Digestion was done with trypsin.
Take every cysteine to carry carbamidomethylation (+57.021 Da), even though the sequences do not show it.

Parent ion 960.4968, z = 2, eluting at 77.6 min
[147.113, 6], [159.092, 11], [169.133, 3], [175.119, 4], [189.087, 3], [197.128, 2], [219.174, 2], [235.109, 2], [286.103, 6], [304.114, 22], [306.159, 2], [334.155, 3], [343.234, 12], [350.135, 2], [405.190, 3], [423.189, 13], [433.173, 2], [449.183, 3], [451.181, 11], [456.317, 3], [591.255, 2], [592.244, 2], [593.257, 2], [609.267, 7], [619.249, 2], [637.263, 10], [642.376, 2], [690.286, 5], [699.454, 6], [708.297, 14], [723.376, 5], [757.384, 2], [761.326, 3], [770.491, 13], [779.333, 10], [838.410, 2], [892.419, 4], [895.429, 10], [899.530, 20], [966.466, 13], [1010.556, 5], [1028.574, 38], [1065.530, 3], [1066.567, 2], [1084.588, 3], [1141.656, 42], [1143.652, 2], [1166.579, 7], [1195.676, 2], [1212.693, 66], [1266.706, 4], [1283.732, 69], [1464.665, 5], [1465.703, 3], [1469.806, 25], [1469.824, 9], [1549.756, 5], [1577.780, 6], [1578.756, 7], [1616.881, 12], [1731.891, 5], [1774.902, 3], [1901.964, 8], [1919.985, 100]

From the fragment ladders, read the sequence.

The precursor at m/z 960.4968 with charge 2+ has a neutral mass of 1918.979 Da.

y ladder from the C-terminus, baseline water + proton = 19.018:
y1 147.113: +128.095 = K
y3 343.234: +196.121 = tentatively P + V, order unknown
y4 456.317: +113.083 = L/I
y6 699.454: +243.137 = tentatively D + K, or R + S, order unknown
y7 770.491: +71.037 = A
y8 899.530: +129.039 = E
y9 1028.574: +129.044 = E
y10 1141.656: +113.082 = L/I
y11 1212.693: +71.037 = A
y12 1283.732: +71.039 = A
y13 1469.806: +186.074 = W
y14 1616.881: +147.075 = F
y15 1731.891: +115.010 = D
From: last y ion; to: whole peptide (MH+); difference: 188.10 = tentatively S + T, order unknown

From a start of one proton (1.007), the b ions read from the N-terminal end:
b2 189.087: +188.080 = tentatively G + M, or S + T, order unknown
b3 304.114: +115.027 = D
b4 451.181: +147.067 = F
b5 637.263: +186.082 = W
b6 708.297: +71.034 = A
b7 779.333: +71.036 = A
b8 892.419: +113.086 = L/I
b ion 1464.665: +572.246 = an open gap

Together the steps give {188.080}DFWAALEEA{243.137}L{196.121}K, with each open stretch written as its mass. Mass does not tell L from I, so L stands for either.

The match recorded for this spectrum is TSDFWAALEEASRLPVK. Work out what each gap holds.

188.080: TS, 188.080 by calculation
243.137: SR, 243.133 by calculation
196.121: PV, 196.121 by calculation
The peptide's calculated mass is 1918.979 Da.

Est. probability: 0.99
Peak assignments:
1919.99: parent
1283.73: y12
1212.69: y11
1141.66: y10
1028.57: y9
1469.81: y13
304.11: b3
899.53: y8
708.30: b6
423.19: a4
770.49: y7
343.23: y3
1616.88: y14
159.09: imm(W)
451.18: b4
637.26: b5
779.33: b7
609.27: a5
147.11: y1
699.45: y6
286.10: b3-H2O
1731.89: y15
1464.67: b13
690.29: b6-H2O
1010.56: y9-H2O
1266.71: y12-NH3
892.42: b8
761.33: b7-H2O
334.16: internal-FW
449.18: internal-DFW
456.32: y4
189.09: b2
405.19: internal-FWA
169.13: internal-PV-CO
1195.68: y11-NH3
642.38: y12 2+
619.25: b5-H2O
197.13: internal-PV
350.14: internal-SDF
433.17: b4-H2O
306.16: internal-FW-CO